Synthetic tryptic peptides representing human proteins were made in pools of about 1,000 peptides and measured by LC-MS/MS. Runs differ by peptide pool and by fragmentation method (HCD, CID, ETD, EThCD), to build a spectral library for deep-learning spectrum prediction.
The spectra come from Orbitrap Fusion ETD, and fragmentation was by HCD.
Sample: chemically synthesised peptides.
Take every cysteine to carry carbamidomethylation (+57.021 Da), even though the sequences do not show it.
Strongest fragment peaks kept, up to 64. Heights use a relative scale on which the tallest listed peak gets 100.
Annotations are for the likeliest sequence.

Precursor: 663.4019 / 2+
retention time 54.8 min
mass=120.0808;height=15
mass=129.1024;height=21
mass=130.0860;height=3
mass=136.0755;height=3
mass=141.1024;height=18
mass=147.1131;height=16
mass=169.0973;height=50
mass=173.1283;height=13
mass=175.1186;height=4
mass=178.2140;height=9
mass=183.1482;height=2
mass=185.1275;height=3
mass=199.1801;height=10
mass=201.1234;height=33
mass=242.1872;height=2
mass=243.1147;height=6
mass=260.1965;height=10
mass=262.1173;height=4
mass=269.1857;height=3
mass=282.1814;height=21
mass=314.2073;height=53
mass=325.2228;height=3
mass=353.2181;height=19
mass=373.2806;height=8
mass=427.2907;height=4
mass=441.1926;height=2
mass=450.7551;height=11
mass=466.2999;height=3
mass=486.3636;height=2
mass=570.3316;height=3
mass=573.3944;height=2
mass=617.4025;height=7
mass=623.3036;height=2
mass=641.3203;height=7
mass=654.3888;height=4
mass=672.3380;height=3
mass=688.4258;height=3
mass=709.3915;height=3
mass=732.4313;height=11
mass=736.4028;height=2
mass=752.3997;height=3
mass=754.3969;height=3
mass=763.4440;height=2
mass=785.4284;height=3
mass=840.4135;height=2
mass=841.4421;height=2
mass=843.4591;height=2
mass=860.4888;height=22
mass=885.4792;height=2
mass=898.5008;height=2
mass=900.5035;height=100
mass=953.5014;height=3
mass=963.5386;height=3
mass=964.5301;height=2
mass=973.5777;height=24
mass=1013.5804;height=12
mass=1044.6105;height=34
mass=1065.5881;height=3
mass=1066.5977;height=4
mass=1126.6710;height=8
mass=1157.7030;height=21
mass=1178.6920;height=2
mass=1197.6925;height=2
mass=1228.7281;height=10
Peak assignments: y1-H2O = 129.1024, y1-NH3 = 130.0860, a2 = 141.1024, y1 = 147.1131, b2 = 169.0973, int. AI = 185.1275, y2-H2O = 242.1872, y2 = 260.1965, b3 = 282.1814, a4 = 325.2228, b4 = 353.2181, y3 = 373.2806, b5 = 466.2999, y4 = 486.3636, y5 = 617.4025, p-H2O++ = 654.3888, b7 = 709.3915, y6 = 732.4313, b8 = 840.4135, y7-NH3 = 843.4591, y7 = 860.4888, b9 = 953.5014, y8 = 973.5777, y9 = 1044.6105, b10 = 1066.5977, y10 = 1157.7030, y11 = 1228.7281
Suggested sequence: PAIALQDMLLLK (confidence 90%)
Modifications: none | Molecular formula: C61H108N14O16S | Error: +7.8 ppm | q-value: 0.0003 | Measured neutral mass: 1324.789 Da | Residues whose order the peaks leave open: none